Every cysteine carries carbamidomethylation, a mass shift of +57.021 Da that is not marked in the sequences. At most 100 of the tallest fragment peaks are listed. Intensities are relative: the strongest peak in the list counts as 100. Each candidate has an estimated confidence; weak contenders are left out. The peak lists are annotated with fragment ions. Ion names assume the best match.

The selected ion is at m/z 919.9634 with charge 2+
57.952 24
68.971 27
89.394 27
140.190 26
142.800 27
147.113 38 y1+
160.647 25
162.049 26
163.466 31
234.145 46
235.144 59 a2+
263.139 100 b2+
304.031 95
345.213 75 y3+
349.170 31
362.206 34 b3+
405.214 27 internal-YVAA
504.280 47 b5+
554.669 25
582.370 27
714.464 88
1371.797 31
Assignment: VYVAALEFDENDKPTK
Confidence in the match: 0.90
Modified residues: none
Theoretical neutral mass: 1837.9098 Da
Precursor error: +1.3 ppm
Matched intensity: 40%
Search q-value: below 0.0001
Protein: CENP-V/GFA domain-containing protein (CNAG_04206, J9VRS0)
Protein positions: 64-79
Measured neutral mass: 1837.912 Da

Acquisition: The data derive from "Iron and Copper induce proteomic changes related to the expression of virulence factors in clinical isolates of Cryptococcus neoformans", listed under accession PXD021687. Origin (species): Cryptococcus neoformans VNI. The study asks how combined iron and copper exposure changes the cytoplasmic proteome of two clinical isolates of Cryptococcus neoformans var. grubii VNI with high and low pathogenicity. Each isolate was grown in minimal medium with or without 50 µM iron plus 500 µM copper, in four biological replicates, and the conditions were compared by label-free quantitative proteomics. Conditions of this sample: strain: clinical isolate 2807 (VNI); material: cytoplasmic protein extract of yeast cells; medium: minimal medium. Digest: trypsin. The spectra were recorded on Q Exactive HF.